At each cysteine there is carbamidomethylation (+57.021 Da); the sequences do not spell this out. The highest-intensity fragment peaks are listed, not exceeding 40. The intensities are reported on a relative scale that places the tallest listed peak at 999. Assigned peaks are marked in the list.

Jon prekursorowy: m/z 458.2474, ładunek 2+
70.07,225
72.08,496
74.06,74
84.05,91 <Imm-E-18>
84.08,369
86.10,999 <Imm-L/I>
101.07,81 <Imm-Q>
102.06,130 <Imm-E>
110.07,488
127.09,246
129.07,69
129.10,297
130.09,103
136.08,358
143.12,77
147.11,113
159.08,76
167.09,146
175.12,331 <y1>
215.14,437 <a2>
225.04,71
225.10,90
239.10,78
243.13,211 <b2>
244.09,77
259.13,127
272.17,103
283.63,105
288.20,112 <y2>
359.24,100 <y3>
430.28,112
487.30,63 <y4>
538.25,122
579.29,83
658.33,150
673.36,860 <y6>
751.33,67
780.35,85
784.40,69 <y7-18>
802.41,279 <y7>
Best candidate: LEGEQAIR
Confidence in the match: 0.99
Other candidates: none close
Modifications: none
Elemental formula: C38H66N12O14
Error: -2.1 ppm
Explained intensity: 46%
Neutral mass: 914.480 Da
Residues whose order the peaks leave open: G3-E4

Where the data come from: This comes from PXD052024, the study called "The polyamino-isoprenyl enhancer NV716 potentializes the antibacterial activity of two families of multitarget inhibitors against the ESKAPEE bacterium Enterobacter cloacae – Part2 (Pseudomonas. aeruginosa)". The material is from Pseudomonas aeruginosa BWHPSA046. Proteins were cut into peptides with trypsin. Data acquired on Q Exactive Plus. These are deconvoluted peaks, so an ion of higher charge, the precursor included, can appear at its 1+ m/z.